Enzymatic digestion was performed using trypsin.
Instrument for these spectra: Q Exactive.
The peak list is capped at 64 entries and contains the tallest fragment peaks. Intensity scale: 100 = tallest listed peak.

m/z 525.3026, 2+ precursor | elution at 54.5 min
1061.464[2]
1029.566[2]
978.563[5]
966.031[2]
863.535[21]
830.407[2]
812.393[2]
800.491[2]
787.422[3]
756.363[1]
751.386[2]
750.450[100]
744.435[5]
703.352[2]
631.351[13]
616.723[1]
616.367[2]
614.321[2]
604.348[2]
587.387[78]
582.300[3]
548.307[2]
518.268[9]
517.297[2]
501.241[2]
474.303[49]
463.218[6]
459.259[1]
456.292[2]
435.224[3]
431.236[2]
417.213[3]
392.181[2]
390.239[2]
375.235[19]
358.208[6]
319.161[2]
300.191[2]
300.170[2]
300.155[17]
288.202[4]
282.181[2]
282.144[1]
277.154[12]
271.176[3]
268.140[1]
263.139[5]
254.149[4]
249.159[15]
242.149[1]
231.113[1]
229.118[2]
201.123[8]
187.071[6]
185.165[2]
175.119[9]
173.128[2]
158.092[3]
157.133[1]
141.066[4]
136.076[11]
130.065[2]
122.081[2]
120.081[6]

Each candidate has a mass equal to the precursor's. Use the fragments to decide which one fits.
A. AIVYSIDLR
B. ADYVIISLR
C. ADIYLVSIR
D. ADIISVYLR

C, namely ADIYLVSIR.

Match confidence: 0.99
Fragment assignments: 136.08 -> immonium Y; 158.09 -> y1-NH3; 173.13 -> int. SI-CO; 175.12 -> y1; 187.07 -> b2; 201.12 -> int. SI; 229.12 -> int. DI; 249.16 -> int. IY-CO; 271.18 -> y2-NH3; 277.15 -> int. IY; 282.14 -> b3-H2O; 282.18 -> int. LVS-H2O; 288.20 -> y2; 300.16 -> b3; 300.19 -> int. LVS; 358.21 -> y3-NH3; 375.24 -> y3; 390.24 -> int. IYL; 392.18 -> int. DIY; 435.22 -> a4; 456.29 -> y4-H2O; 463.22 -> b4; 474.30 -> y4; 587.39 -> y5; 750.45 -> y6; 863.54 -> y7; 978.56 -> y8